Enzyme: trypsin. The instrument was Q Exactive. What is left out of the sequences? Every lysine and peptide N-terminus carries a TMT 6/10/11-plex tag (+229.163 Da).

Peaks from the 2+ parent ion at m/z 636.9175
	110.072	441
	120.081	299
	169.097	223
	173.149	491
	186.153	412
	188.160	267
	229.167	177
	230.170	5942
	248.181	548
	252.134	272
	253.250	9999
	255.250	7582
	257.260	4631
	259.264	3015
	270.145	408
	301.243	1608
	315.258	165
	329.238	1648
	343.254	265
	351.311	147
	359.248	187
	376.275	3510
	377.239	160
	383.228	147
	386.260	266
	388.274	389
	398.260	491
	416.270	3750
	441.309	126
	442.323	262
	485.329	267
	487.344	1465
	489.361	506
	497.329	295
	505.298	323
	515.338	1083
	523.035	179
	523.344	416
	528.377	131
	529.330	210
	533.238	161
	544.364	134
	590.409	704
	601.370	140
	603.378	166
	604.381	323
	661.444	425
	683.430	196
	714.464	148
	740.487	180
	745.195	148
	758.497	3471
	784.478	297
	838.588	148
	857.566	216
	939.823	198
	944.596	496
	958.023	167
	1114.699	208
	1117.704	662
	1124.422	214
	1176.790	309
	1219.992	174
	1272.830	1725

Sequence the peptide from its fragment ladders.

Precursor record: m/z 636.9175 | charge 2+ | neutral mass 1271.820 Da.

The y series goes from the C-terminus, and its starting value is water plus a proton (19.018):
y1 376.275: +357.257 = K(+229.16)
y2 489.361: +113.086 = L/I
y3 590.409: +101.048 = T
y4 661.444: +71.035 = A
y5 758.497: +97.053 = P
y6 857.566: +99.069 = V
y7 944.596: +87.030 = S
Step from the last y ion to MH+: 328.23 = V with the terminal +229.16

b ions read from the N-terminal end; the starting point is a proton (1.007):
b1 329.238: +328.231 = V with the terminal +229.16
b2 416.270: +87.032 = S
b3 515.338: +99.068 = V
b5 683.430: +168.092 = possibly A + P (order not shown)
b6 784.478: +101.048 = T
From the final b ion to the full peptide (MH+, water subtracted): 470.34 = possibly K(+229.16) + L/I (order not shown)

So the match is VSVPATLK, and its mass works out to 1271.822 Da. Caveat: nothing in these steps tells L from I.

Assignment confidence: almost certain
Assignments:
| m/z | ion |
|---|---|
| 230.17 | tag ion |
| 416.27 | b(2) |
| 376.28 | y(1) |
| 758.50 | y(5) |
| 1272.83 | precursor |
| 329.24 | b(1) |
| 301.24 | a(1) |
| 487.34 | a(3) |
| 515.34 | b(3) |
| 590.41 | y(3) |
| 489.36 | y(2) |
| 944.60 | y(7) |
| 398.26 | b(2)-H2O |
| 661.44 | y(4) |
| 270.15 | int PAT |
| 388.27 | a(2) |
| 784.48 | b(6) |
| 497.33 | b(3)-H2O |
| 252.13 | int PAT-H2O |
| 857.57 | y(6) |
| 683.43 | b(5) |
| 359.25 | y(1)-NH3 |
| 740.49 | y(5)-H2O |
| 383.23 | int PATL |